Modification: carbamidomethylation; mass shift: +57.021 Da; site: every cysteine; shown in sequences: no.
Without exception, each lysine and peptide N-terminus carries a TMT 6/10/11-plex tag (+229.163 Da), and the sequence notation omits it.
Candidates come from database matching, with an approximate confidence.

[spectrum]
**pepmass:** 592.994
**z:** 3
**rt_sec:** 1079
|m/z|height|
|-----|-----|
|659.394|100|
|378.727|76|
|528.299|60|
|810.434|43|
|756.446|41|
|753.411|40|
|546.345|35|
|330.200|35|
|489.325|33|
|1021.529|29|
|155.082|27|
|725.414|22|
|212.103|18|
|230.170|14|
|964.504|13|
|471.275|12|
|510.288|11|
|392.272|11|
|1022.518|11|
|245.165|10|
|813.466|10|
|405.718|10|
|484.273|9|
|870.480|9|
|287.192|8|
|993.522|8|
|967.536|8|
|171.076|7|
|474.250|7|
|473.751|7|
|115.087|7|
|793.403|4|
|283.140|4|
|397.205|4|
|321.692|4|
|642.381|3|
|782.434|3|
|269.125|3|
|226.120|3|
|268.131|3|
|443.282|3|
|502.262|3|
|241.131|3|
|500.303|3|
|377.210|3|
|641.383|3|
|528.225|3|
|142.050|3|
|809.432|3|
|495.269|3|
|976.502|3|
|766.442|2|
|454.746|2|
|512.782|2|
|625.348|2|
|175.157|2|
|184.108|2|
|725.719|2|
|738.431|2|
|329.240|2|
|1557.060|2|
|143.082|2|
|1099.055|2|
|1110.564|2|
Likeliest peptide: GPSGPQGPGGPP[Oxidation]GP[Oxidation]K
Confidence: highly likely
Theoretical neutral mass: 1775.9572 Da; Explained intensity: 86%; Cleavages seen: 12 of 14; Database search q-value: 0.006; Source protein: Collagen alpha-1(I) chain (COL1A1, P02452); Position in protein: 416-430; Protein's organism: Homo sapiens; Measured neutral mass: 1775.960 Da
Peaks accounted for:
* 659.394 = y4
* 378.727 = y5^2
* 528.299 = b4
* 810.434 = b7
* 756.446 = y5
* 753.411 = b6
* 546.345 = y3
* 330.200 = y4^2
* 489.325 = y2
* 1021.529 = b10
* 155.082 = int GP
* 725.414 = a6
* 212.103 = int GPG
* 230.170 = whole tag
* 964.504 = b9
* 471.275 = b3
* 510.288 = b4-18
* 245.165 = y2^2
* 813.466 = y6
* 484.273 = y8^2
* 870.480 = y7
* 287.192 = b1
* 967.536 = y8
* 171.076 = int P[Oxidation]G
* 793.403 = b7-17
* 283.140 = int GPQ
* 782.434 = a7
* 269.125 = int GPGG
* 226.120 = int PQ
* 268.131 = int GPP[Oxidation]
* 443.282 = a3
* 500.303 = a4
* 641.383 = y4-18
* 512.782 = y9^2
* 625.348 = b5
* 143.082 = int P[Oxidation]G-28

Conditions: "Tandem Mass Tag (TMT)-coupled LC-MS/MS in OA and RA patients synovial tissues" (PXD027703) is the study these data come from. The sample was taken from Homo sapiens. Recorded for this sample: run type: fraction series; material: synovial tissue; mixed groups: rheumatoid arthritis pools and osteoarthritis pools; extract: high pH reversed-phase peptide fraction. Peptides were produced with trypsin as the protease. The peptide ions were fragmented by HCD; the mass spectrometer was Q Exactive.